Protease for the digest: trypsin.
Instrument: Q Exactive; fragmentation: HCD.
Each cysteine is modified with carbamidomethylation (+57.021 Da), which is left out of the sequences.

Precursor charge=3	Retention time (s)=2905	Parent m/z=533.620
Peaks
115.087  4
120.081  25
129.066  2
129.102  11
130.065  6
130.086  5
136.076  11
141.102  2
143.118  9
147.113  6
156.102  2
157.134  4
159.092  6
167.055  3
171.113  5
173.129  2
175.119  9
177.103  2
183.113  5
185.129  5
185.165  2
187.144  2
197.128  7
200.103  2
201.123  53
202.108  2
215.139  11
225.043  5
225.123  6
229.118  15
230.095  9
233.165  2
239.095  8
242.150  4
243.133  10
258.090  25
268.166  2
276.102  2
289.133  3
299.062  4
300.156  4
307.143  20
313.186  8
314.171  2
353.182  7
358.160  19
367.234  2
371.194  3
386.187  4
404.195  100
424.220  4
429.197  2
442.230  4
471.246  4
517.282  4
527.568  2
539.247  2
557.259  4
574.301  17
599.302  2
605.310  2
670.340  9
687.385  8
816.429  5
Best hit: DLEIQALELGIPCK
Confidence: very high
Other possibilities: none
Molecular formula: C70H119N17O23S
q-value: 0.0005
Order not fixed by the main ion series: D1-L2
Interpreted peaks: 129.102 is y1-H2O, 130.086 is y1-NH3, 143.118 is int LG-CO, 147.113 is y1, 157.134 is int AL-CO, 171.113 is int LG, 185.129 is int AL, 200.103 is int QA, 201.123 is a2, 215.139 is int LE-CO, 225.123 is int LE-H2O, 229.118 is b2, 230.095 is int PC-CO, 242.150 is int IQ, 243.133 is int LE, 258.090 is int PC, 268.166 is int GIP, 289.133 is y2-H2O, 300.156 is int ELG, 307.143 is y2, 313.186 is int IQA, 314.171 is int ALE, 353.182 is int EIQ-H2O, 358.160 is b3, 371.194 is int EIQ, 386.187 is y3-H2O, 404.195 is y3, 442.230 is int EIQA, 471.246 is b4, 517.282 is y4, 574.301 is y5, 599.302 is b5, 670.340 is b6, 687.385 is y6, 816.429 is y7